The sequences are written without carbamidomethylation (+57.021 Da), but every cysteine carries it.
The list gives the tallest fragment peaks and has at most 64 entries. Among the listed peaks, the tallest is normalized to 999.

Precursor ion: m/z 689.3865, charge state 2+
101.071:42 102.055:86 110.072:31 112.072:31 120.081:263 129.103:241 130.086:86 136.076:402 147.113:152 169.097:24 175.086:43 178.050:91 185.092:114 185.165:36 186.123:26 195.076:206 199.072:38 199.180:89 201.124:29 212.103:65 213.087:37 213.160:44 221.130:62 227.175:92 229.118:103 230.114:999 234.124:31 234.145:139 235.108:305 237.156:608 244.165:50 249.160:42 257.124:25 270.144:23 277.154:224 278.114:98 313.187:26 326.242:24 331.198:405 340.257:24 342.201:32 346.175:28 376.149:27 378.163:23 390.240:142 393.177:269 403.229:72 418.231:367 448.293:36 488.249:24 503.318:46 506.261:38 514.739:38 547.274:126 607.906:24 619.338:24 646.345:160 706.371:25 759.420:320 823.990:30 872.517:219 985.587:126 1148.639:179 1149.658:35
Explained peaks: 230.114: b2 | 331.198: y3 | 136.076: imm Y | 418.231: y4 | 759.420: y7 | 393.177: b3 | 129.103: y1-H2O | 277.154: internal YL | 872.517: y8 | 646.345: y6 | 147.113: y1 | 390.240: internal YLI | 234.145: y2 | 985.587: y9 | 547.274: y5 | 185.092: internal SP | 229.118: internal VE | 227.175: internal LI | 199.180: internal LI-CO | 130.086: y1-NH3 | 102.055: imm E | 212.103: b2-H2O | 213.160: internal IV | 249.160: internal YL-CO | 101.071: imm Q | 506.261: b4 | 213.087: b2-NH3 | 185.165: internal IV-CO | 342.201: internal IVE | 201.124: internal VE-CO | 376.149: b3-NH3 | 313.187: y3-H2O | 340.257: internal LII | 326.242: internal IIV | 488.249: b4-H2O | 619.338: b5
Shortlist:
1. TQYLIIVESPSK (almost certain)
Mods: none; Precursor mass error: +2.4 ppm; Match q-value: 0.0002; Protein: DNA topoisomerase 1 (topA, S6A1D6); Location: 27-38; Measured neutral mass: 1376.758 Da; Residues whose order the peaks leave open: T1-Q2

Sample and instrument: Sample conditions: organism: Treponema pedis; material: cell pellet. The protease here was trypsin. MS instrument: Q Exactive.